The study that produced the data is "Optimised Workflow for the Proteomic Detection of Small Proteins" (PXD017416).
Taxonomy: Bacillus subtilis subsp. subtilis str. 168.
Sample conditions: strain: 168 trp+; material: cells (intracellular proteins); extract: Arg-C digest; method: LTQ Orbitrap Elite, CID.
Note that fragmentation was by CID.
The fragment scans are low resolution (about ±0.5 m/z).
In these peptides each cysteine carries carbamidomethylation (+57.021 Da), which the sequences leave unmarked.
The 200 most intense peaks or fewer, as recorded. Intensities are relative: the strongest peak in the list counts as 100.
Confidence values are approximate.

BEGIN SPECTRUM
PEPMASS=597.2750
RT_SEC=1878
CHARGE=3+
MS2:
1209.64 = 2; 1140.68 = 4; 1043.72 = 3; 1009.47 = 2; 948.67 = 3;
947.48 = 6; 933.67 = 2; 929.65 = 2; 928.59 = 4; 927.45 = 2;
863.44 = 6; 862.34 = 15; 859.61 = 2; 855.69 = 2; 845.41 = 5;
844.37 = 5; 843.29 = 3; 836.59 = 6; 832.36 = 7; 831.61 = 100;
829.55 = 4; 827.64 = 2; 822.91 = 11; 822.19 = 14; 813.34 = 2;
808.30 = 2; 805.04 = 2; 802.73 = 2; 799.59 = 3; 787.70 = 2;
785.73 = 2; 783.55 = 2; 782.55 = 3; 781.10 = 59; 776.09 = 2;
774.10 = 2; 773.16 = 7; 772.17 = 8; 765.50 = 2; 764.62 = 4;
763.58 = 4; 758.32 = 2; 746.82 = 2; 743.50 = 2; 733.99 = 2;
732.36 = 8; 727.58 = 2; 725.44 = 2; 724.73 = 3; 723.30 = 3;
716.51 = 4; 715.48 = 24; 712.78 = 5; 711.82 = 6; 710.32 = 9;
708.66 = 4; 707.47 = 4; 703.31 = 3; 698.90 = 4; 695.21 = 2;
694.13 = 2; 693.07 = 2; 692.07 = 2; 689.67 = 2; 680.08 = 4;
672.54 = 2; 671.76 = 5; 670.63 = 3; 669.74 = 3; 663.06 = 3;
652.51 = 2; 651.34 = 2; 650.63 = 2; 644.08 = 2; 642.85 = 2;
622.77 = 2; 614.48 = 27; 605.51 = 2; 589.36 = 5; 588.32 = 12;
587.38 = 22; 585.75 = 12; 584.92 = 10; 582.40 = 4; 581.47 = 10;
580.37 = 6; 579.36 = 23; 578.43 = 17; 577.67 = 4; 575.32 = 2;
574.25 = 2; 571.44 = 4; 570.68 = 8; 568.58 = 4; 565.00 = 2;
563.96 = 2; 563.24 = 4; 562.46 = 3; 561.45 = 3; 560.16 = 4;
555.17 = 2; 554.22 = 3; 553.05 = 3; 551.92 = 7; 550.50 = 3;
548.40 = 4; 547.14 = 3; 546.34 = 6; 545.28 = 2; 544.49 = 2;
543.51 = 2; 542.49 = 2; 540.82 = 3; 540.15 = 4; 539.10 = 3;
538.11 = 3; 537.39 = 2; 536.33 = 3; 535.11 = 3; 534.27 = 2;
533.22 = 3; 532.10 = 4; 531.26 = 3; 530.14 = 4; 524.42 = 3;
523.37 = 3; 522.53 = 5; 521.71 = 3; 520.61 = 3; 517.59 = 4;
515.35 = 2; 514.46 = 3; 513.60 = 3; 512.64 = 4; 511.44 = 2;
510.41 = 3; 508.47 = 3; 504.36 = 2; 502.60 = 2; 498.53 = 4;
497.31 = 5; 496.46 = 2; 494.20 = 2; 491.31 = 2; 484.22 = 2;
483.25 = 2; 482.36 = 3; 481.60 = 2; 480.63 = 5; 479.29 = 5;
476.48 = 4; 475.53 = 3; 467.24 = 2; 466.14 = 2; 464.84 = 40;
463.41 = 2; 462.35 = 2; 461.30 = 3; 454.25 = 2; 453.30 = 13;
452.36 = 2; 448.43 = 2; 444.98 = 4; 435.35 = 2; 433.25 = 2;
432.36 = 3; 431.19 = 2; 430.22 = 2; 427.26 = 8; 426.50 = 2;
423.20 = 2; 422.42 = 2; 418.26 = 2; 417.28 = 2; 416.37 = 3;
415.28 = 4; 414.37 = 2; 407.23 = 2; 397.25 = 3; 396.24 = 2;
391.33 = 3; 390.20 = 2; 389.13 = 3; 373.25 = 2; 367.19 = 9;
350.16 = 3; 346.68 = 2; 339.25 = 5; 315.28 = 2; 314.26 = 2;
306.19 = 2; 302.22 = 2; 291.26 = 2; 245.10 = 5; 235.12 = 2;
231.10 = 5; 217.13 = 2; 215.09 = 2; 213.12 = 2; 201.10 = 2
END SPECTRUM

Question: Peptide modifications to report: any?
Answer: No, nothing to report.

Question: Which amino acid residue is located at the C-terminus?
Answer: R (arginine).

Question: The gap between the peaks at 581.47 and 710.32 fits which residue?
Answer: Here the gap is 128.85, a match for glutamate (E) with its residue mass of 129.04.

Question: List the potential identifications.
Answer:
- KTMSDSPDFAEKFMR	0.99

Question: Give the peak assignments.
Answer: 306.19 (y_2); 453.30 (y_3); 454.25 (y_3 isotope); 464.84 (y_7^2+); 570.68 (y_9^2+); 581.47 (y_4); 582.40 (y_4 isotope); 614.48 (y_10^2+); 710.32 (y_5); 715.48 (y_12^2+); 772.17 (y_13-H2O^2+ or y_13-NH3^2+); 781.10 (y_13^2+); 831.61 (y_14^2+); 862.34 (b_8); 863.44 (b_8 isotope); 1009.47 (b_9)

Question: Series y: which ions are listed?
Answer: y2, y3, y4, y5, y7, y9, y10, y12, y13 and y14.

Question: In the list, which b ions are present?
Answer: b8 and b9.

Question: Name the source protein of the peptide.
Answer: Transcription termination factor Rho (rho, Q03222), residues 384 to 398.